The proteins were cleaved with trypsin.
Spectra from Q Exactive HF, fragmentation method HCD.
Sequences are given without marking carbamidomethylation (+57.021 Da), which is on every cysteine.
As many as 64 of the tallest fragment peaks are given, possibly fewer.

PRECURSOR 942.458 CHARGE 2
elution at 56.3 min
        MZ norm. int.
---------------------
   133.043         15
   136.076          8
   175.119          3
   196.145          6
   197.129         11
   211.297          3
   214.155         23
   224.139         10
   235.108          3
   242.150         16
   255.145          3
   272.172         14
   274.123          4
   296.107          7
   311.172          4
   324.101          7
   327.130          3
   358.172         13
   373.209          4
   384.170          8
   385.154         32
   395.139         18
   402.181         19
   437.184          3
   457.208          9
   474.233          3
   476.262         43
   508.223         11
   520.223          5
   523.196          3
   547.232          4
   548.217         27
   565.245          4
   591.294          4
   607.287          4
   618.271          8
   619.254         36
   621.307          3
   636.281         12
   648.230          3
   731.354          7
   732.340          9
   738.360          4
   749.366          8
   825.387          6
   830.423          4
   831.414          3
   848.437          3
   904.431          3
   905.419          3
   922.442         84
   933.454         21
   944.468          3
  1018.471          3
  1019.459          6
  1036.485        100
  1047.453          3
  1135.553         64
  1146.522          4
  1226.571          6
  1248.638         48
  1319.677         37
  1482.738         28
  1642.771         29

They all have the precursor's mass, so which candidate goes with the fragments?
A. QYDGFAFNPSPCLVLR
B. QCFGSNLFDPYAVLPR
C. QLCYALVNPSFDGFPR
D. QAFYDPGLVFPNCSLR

It is C, QLCYALVNPSFDGFPR.

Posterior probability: 99%
Marked peaks: y9 = 1036.485; y8 = 922.442; y10 = 1135.553; y11 = 1248.638; y4 = 476.262; y12 = 1319.677; b5-NH3 = 619.254; b3-NH3 = 385.154; y14 = 1642.771; y13 = 1482.738; b4-NH3 = 548.217; a2 = 214.155; prec-H2O(2+) = 933.454; b3 = 402.181; CYA internal = 395.139; b2 = 242.150; imm. C(cam) = 133.043; y2 = 272.172; b5 = 636.281; LCYA internal = 508.223; b2-H2O = 224.139; b6-NH3 = 732.340; imm. Y = 136.076; b6 = 749.366; b5-H2O = 618.271; b3-H2O = 384.170; b6-H2O = 731.354; CY-CO internal = 296.107; CY internal = 324.101; y9-NH3 = 1019.459; y7 = 825.387; b7-H2O = 830.423; LC internal = 274.123; y5 = 591.294; b4 = 565.245; b4-H2O = 547.232; VNP internal = 311.172; y6 = 738.360; b7 = 848.437; b8-H2O = 944.468; y2-NH3 = 255.145; y9-H2O = 1018.471; y8-NH3 = 905.419; LCY internal = 437.184; y8-H2O = 904.431; y1 = 175.119; YA internal = 235.108; b7-NH3 = 831.414